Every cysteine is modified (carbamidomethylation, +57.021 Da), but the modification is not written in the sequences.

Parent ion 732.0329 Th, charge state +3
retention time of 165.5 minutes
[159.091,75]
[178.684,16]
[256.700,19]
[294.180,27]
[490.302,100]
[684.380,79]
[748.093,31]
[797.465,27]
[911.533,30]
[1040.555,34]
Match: VGPMNNGDGLAQGWLGHPVFK [90%]
Modifications: none | Molecular formula: C99H148N28O27S | Monoisotopic mass: 2193.0789 Da | Precursor mass error: -0.9 ppm | Matched intensity: 78% | Bonds covered: 5 of 20 | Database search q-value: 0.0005
Ion assignments:
immonium W: 159.091
y2: 294.180
y4: 490.302
y6: 684.380
y7: 797.465
y9: 1040.555

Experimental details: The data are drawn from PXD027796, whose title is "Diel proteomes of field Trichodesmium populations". Conditions of this sample: organism: Trichodesmium; material: colonies of mixed morphology; setting: open ocean surface, subtropical Atlantic; extract: SDS protein extract, tryptic digest. Protease used: trypsin. Measured on Q Exactive HF.